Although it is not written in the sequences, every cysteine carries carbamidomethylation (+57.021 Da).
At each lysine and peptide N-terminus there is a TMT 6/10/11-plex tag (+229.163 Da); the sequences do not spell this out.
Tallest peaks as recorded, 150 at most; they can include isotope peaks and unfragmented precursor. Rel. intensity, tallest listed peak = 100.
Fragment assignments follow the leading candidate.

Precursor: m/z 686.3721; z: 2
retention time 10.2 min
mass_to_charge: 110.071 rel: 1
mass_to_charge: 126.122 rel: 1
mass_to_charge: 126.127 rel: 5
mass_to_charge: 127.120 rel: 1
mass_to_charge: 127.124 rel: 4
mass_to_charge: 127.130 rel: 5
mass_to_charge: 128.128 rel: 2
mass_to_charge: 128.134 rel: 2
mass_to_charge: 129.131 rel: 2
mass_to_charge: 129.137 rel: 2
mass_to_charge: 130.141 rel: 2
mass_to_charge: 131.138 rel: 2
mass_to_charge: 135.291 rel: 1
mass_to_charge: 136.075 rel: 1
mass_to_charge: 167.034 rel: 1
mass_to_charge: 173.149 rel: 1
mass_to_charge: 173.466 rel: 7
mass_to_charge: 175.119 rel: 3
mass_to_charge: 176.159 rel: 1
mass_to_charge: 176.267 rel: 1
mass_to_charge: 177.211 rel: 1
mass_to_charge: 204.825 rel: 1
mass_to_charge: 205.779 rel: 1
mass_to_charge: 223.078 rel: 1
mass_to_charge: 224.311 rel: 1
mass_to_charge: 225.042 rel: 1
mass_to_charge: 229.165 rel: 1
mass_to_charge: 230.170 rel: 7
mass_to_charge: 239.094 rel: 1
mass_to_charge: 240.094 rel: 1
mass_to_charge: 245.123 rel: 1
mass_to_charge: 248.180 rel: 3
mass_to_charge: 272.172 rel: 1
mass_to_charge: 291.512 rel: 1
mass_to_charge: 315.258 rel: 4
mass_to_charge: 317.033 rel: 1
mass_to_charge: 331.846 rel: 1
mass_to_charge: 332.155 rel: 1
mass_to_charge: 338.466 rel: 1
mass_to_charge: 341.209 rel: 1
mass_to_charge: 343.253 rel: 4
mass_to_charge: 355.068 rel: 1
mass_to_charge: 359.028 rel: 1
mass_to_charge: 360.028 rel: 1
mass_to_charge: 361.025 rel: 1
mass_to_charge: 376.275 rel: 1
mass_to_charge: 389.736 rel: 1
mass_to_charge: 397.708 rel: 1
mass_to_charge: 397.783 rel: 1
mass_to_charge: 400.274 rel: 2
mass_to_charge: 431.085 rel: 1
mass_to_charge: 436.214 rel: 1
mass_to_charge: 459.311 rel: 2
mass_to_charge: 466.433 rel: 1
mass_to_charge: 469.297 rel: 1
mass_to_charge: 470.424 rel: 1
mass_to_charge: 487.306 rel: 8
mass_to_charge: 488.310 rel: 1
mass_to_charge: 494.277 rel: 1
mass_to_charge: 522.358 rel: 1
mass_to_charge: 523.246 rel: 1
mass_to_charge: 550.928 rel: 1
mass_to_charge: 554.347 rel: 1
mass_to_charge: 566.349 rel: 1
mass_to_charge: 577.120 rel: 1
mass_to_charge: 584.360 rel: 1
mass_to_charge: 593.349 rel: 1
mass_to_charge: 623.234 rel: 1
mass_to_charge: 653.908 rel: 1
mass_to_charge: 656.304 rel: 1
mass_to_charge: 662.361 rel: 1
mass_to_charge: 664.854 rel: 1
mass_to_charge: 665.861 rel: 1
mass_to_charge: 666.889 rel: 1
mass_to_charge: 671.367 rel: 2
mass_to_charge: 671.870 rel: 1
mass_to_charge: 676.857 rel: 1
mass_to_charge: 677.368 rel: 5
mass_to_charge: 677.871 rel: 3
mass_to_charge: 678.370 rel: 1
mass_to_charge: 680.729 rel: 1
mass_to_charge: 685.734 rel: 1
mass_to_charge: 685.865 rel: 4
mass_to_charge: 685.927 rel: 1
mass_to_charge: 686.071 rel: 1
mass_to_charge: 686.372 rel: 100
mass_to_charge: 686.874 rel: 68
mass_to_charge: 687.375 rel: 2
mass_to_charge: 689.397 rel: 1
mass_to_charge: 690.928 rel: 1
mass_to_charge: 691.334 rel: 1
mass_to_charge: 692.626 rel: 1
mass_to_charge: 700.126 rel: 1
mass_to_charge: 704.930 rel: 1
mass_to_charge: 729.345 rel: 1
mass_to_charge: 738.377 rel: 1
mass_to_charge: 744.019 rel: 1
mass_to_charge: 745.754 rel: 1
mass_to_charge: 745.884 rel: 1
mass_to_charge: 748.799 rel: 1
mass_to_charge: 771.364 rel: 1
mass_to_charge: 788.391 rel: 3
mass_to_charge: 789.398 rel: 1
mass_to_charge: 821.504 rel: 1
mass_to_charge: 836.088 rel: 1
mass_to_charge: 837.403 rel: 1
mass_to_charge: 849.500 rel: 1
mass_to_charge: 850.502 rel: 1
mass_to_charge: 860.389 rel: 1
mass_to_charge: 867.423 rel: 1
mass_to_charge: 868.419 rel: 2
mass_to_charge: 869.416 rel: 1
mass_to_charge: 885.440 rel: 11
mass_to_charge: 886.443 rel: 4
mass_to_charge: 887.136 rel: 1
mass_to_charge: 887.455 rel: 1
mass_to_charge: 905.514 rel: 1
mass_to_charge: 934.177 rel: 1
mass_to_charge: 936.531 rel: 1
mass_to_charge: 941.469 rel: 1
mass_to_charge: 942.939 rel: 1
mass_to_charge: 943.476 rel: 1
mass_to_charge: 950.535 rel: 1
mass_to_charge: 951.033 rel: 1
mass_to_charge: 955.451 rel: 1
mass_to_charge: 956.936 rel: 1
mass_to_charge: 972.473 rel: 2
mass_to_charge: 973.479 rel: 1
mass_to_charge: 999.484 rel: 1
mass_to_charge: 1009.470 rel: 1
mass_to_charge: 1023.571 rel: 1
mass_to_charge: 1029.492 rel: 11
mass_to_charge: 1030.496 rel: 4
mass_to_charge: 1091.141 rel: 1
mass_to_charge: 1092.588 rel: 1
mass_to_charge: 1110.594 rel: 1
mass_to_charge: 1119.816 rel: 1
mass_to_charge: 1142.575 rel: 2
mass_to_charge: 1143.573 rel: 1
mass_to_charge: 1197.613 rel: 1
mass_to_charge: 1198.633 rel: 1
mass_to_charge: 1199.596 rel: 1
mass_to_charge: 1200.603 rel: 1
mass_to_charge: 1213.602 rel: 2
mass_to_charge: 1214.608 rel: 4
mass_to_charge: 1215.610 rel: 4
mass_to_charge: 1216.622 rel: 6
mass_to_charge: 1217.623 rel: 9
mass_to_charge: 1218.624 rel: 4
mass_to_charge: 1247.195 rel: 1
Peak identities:
175.119: y1 +R
436.214: y4 +SSS
523.246: y5 +S
691.334: y7 +PA
788.391: y8 +P
885.440: y9 +P
972.473: y10 +S
1029.492: y11 +G
343.253: b1 +I
400.274: b2 +G
487.306: b3 +S
584.360: b4 +P
849.500: b7 +PPA
936.531: b8 +S
1023.571: b9 +S
1110.594: b10 +S
245.123: y2-NH3
332.155: y3-NH3
771.364: y8-NH3
867.423: y9-H2O
868.419: y9-NH3
955.451: y10-NH3
469.297: b3-H2O
566.349: b4-H2O
1092.588: b10-H2O
315.258: a1
459.311: a3
821.504: a7
677.368: precursor-H2O++
686.372: precursor++
230.170: cleaved tag
126.122: reporter ion
126.127: reporter ion
127.120: reporter ion
127.124: reporter ion
127.130: reporter ion
128.128: reporter ion
128.134: reporter ion
129.131: reporter ion
129.137: reporter ion
130.141: reporter ion
131.138: reporter ion
488.310: b3 13C
677.871: precursor-H2O++ 13C
678.370: precursor-H2O++ 13C2
686.874: precursor++ 13C
687.375: precursor++ 13C2
789.398: y8 13C
850.502: b7 13C
869.416: y9-NH3 13C
886.443: y9 13C
973.479: y10 13C
1030.496: y11 13C
Proposed peptide: IGSPPPASSSSR
Probability: 0.99
PTMs: only the fixed ones | Chemical formula: C55[13C]4H99N16[15N]O20 | Theoretical neutral mass: 1370.7357 Da | Bond coverage: 10 of 11 | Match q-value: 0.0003 | Protein's organism: Chaetomium thermophilum | Precursor neutral mass: 1370.730 Da | Order not shown by the fragments: P6-A7

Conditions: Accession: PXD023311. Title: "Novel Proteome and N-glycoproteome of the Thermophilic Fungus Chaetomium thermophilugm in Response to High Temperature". The sample derives from Thermochaetoides thermophila. The study asks how the thermophilic fungus Chaetomium thermophilum adapts to high temperature. Mycelia grown for 3 days at the minimum, optimum and maximum growth temperatures (30, 50 and 55 °C) were compared by TMT-labelled quantitative proteomics and HILIC-enriched N-glycoproteomics. Conditions of this sample: strain: CGMCC 3.17990; material: mycelium; medium: CCM medium; time: 3 days growth; temperature: 30, 50 and 55 °C mixed in one TMT set; fraction: 17. Digest: trypsin. MS2 spectra: HCD, acquired on Q Exactive Plus.